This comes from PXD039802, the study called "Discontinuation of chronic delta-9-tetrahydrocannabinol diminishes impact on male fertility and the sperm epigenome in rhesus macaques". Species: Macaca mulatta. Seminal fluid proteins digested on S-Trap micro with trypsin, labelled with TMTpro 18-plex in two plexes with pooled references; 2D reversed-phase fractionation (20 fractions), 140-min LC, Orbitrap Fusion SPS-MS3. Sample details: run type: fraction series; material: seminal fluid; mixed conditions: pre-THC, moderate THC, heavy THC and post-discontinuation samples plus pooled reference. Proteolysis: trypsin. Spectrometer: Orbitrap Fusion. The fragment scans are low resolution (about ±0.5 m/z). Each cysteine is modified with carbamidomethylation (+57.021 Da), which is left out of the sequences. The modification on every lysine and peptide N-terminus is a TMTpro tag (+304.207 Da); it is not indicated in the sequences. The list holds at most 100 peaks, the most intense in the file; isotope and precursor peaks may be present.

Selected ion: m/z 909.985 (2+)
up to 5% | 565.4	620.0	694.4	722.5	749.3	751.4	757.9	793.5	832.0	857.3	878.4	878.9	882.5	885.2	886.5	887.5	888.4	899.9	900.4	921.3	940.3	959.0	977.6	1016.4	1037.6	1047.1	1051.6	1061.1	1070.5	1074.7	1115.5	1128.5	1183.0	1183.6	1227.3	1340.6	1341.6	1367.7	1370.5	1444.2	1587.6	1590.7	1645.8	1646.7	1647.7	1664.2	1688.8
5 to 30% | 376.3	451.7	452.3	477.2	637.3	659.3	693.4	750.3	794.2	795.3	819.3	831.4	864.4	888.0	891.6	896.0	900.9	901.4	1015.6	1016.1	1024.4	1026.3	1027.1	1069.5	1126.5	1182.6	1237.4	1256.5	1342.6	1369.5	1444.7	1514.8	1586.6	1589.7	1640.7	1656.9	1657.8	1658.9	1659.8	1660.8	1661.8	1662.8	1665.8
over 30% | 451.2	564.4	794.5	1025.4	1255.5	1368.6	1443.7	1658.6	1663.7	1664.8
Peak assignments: 1025.4 (b6), 794.5 (y4), 1368.6 (b9), 451.2 (y1), 1255.5 (b8), 1443.7 (y9), 564.4 (y2), 750.3 (b4), 795.3 (y4 M+1), 1069.5 (y6), 900.9 (prec-18^2), 693.4 (y3), 637.3 (b3), 1026.3 (b6 M+1), 1256.5 (b8 M+1), 1369.5 (b9 M+1), 1342.6 (y8), 1126.5 (b7), 376.3 (b1), 477.2 (b2), 1182.6 (y7), 1237.4 (b8-18), 1070.5 (y6 M+1), 751.4 (b4 M+1), 565.4 (y2 M+1), 1340.6 (a9), 694.4 (y3 M+1)
Peptide call: ATCLCDTEIK
How sure: almost certain
Runners-up: none
Modified residues: only the fixed ones | Formula: C64[13C]14H133N15[15N]4O25S2 | Calculated monoisotopic mass: 1817.9513 Da | Matched intensity: 52% | Source protein: Cysteine-rich secretory protein 1 (CRISP1, Q9XSD3) | Species: Macaca mulatta | Neutral mass: 1817.955 Da | Order not shown by the fragments: C5-D6